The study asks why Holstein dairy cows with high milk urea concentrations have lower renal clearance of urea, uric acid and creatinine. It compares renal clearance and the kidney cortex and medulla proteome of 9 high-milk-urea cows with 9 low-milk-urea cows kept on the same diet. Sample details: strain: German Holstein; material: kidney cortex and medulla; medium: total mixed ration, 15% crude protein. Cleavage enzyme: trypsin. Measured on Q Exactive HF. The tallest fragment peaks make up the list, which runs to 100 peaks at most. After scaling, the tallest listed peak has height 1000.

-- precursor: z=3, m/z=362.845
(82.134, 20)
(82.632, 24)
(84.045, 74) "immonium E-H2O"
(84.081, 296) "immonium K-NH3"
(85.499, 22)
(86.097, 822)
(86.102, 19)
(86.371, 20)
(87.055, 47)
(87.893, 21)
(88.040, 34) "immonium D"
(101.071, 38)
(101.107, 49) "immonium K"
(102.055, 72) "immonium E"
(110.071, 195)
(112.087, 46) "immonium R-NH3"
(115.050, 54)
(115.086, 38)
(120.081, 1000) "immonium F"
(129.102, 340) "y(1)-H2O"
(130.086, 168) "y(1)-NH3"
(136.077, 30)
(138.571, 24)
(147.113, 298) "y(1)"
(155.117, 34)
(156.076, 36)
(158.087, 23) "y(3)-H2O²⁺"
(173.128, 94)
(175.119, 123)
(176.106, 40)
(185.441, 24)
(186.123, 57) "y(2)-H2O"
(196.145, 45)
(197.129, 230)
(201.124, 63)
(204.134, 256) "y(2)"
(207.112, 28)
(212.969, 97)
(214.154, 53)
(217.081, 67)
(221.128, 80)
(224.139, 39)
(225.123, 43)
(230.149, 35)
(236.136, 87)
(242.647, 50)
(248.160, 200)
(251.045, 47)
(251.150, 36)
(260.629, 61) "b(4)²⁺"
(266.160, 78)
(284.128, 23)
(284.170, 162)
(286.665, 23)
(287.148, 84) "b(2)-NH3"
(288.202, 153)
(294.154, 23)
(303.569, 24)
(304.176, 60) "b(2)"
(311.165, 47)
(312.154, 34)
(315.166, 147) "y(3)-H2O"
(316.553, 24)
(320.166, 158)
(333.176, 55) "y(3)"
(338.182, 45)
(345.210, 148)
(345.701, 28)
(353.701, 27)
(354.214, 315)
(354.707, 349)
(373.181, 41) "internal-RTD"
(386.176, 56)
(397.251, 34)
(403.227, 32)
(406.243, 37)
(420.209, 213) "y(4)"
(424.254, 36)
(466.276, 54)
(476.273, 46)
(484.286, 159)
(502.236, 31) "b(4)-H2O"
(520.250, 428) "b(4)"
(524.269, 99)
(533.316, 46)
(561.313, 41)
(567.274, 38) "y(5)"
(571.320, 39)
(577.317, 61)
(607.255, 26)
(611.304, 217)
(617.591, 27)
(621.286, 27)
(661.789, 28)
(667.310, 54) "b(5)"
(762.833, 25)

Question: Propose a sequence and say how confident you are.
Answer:
1. FRTDFSEGK	99%